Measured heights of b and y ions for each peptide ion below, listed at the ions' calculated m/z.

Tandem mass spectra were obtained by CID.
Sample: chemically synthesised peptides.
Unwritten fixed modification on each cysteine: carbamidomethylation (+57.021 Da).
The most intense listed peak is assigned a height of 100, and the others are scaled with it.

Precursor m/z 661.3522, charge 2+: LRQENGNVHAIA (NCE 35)
- 1208.613	1 y11
- 1119.565	1 b10
- 1052.512	1 y10
- 1048.528	2 b9
- 924.453	1 y9
- 911.469	15 b8
- 812.401	3 b7
- 795.411	1 y8
- 698.358	1 b6
- 681.368	1 y7
- 641.337	1 b5
- 624.346	1 y6
- 616.828	69 b11²⁺
- 560.286	100 b10²⁺
- 527.294	1 b4
- 524.768	39 b9²⁺
- 462.730	1 y9²⁺
- 456.238	1 b8²⁺
- 411.235	3 y4
- 406.704	1 b7²⁺
- 398.251	1 b3
- 398.209	1 y8²⁺
- 341.188	1 y7²⁺
- 274.176	1 y3
- 270.192	1 b2
- 203.139	1 y2

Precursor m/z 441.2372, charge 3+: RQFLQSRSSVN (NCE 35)
- 890.469	1 y8
- 777.385	1 y7
- 760.410	1 b6
- 673.378	1 b5
- 649.326	3 y6
- 595.325	100 b10²⁺
- 583.302	1 y10²⁺
- 562.294	1 y5
- 545.791	5 b9²⁺
- 545.319	5 b4
- 519.272	1 y9²⁺
- 502.275	1 b8²⁺
- 458.759	2 b7²⁺
- 432.235	2 b3
- 406.193	1 y4
- 389.196	2 y7²⁺
- 380.709	2 b6²⁺
- 337.193	4 b5²⁺
- 325.167	1 y6²⁺
- 319.161	1 y3
- 285.167	1 b2
- 281.651	1 y5²⁺
- 273.163	2 b4²⁺
- 232.129	1 y2
- 216.621	1 b3²⁺
- 143.087	1 b2²⁺
- 133.061	5 y1

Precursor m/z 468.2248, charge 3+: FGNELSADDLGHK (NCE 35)
- 1119.495	1 b11
- 1084.527	1 y10
- 1062.474	1 b10
- 955.484	5 y9
- 949.390	4 b9
- 842.400	21 y8
- 834.363	1 b8
- 755.368	14 y7
- 719.336	1 b7
- 684.331	20 y6
- 648.299	3 b6
- 628.781	84 b12²⁺
- 628.299	100 y12²⁺
- 599.789	59 y11²⁺
- 569.304	10 y5
- 561.267	7 b5
- 454.277	10 y4
- 448.183	15 b4
- 342.669	10 y6²⁺
- 341.193	10 y3
- 319.140	5 b3
- 284.172	2 y2
- 227.642	1 y4²⁺
- 205.097	16 b2
- 147.113	1 y1
- 142.589	1 y2²⁺